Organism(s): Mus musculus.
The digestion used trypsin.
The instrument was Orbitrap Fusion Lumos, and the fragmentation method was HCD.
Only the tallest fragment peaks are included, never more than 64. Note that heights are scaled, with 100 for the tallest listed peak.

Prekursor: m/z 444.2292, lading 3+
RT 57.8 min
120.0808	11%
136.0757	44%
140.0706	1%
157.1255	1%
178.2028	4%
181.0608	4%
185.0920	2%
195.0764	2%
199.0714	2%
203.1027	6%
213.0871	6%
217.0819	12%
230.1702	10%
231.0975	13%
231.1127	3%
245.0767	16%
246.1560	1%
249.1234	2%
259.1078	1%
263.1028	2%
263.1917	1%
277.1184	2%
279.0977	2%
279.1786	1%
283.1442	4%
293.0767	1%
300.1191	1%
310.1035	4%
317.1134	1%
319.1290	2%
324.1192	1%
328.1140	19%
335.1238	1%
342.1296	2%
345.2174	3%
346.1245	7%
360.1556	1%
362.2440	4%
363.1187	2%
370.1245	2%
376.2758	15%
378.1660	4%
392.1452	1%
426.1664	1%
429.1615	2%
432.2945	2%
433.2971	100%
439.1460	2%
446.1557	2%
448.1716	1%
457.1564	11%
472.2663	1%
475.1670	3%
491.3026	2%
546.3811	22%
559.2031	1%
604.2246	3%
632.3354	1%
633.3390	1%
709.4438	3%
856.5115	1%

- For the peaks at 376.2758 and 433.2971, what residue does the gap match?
  Gap 57.0213: glycine (G), residue mass 57.0215.

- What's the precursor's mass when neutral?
  1329.666 Da, which is the difference m/z − 1.00728 multiplied by 3.

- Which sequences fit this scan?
  DETEFYLGK[+229.1629], 99%

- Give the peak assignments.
  120.08	imm(F)
136.08	imm(Y)
203.10	int ET-CO
213.09	int ET-H2O
217.08	a(2)
230.17	whole tag
231.10	int ET
245.08	b(2)
249.12	int EF-CO
259.11	int EF-H2O
277.12	int EF
328.11	b(3)-H2O
346.12	b(3)
360.16	int TEF-H2O
376.28	y(1)
378.17	int TEF
433.30	y(2)
457.16	b(4)-H2O
475.17	b(4)
546.38	y(3)
604.22	b(5)-H2O
709.44	y(4)
856.51	y(5)

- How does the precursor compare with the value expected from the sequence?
  Using the theoretical m/z of 444.2291, one obtains an error of +0.2 ppm.

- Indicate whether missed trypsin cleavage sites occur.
  No, none.

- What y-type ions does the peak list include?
  y1, y2, y3, y4 and y5.